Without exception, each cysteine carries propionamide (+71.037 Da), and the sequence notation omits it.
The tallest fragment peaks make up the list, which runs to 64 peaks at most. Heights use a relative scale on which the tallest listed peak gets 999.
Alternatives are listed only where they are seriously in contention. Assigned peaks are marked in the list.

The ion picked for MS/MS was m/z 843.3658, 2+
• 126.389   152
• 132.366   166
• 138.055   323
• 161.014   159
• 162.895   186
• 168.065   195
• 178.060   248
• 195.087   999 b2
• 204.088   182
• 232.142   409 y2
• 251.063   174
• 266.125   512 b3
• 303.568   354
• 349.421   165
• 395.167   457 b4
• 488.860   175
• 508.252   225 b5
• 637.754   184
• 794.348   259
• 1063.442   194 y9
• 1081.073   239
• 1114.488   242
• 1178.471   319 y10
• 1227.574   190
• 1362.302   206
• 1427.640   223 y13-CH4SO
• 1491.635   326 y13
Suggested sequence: GHAELDTAFM[+15.9949]YSDGR
Reliability: highly likely
Modified residues: oxidation on M10
Precursor mass error: +1.1 ppm
Intensity explained: 49%
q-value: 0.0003
Protein's organism: Bos taurus
Residues the ladder does not order: G1-H2, T7-D13, G14-R15

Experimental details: The sample under study is from Bos taurus. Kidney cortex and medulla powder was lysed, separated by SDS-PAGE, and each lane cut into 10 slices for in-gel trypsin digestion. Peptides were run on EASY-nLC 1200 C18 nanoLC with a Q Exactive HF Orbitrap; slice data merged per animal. Sample conditions: strain: German Holstein; material: kidney cortex and medulla; medium: total mixed ration, 15% crude protein. Digestion was done with trypsin. Measured on Q Exactive HF.